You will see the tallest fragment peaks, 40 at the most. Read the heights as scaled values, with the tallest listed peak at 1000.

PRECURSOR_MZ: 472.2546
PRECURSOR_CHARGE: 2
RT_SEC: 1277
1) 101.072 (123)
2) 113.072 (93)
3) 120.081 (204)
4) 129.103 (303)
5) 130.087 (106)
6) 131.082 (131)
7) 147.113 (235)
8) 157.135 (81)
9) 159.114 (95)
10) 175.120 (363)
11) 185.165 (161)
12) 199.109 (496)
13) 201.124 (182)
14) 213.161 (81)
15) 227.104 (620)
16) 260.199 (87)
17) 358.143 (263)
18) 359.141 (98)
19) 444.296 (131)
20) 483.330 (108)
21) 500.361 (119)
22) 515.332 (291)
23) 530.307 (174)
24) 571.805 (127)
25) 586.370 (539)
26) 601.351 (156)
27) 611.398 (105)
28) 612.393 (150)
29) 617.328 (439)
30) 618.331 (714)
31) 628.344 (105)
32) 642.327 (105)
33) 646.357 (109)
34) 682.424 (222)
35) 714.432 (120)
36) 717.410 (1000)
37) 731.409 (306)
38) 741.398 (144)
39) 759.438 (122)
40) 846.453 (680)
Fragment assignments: 175.120 (y1); 444.296 (y4); 515.332 (y5); 586.370 (y6); 717.410 (y7); 846.453 (y8); 227.104 (b2); 358.143 (b3); 199.109 (a2)
Peptide matches:
1) PEMAAVVAR, probability 90%
Modified residues: none | Chemical formula: C40H70N12O12S | Precursor error: -1.1 ppm | Intensity explained: 45% | Cleavages seen: 6 of 8 | Source protein: Dihydropteroate synthase (SAMN02745219_01051, A0A1M6DY68) | Protein positions: 249-257 | Neutral mass: 942.495 Da | Cleavage: one end was not made by the enzyme

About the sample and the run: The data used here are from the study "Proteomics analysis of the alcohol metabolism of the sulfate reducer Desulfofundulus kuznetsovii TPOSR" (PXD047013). Organism(s): Desulfofundulus sp. TPOSR. The sample was digested using trypsin. MS2 spectra: HCD, acquired on Orbitrap Exploris 480.